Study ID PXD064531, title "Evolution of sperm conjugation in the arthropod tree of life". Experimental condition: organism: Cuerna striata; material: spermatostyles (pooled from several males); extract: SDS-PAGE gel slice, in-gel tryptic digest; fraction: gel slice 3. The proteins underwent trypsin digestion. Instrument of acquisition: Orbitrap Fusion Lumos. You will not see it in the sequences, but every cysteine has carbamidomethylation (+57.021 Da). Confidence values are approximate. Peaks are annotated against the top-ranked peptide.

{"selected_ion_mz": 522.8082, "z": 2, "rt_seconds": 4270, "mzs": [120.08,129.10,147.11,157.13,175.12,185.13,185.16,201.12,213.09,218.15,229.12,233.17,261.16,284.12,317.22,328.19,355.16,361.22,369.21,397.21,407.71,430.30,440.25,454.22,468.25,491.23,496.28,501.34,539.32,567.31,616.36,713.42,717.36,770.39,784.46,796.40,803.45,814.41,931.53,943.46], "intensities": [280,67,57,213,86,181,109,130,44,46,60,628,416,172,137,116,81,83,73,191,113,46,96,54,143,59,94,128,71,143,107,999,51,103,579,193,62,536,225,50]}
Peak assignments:
- immonium F, 120.08
- y1-H2O, 129.10
- y1, 147.11
- internal AI-CO, 157.13
- internal AI, 185.13
- y2-NH3, 201.12
- internal PD, 213.09
- y2, 218.15
- a2, 233.17
- b2, 261.16
- internal APD, 284.12
- y3, 317.22
- internal APDA, 355.16
- internal PDAI, 397.21
- y4, 430.30
- internal PDAIV, 496.28
- y5, 501.34
- internal PDAIVA, 567.31
- y6, 616.36
- y7, 713.42
- y8, 784.46
- y9, 931.53
Shortlist:
1. IFAPDAIVAK	0.99
Modified residues: none
Elemental formula: C50H81N11O13
Monoisotopic mass: 1043.6015 Da
Share of listed intensity explained: 71%
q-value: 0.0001
Neutral mass: 1043.602 Da
Order not shown by the fragments: none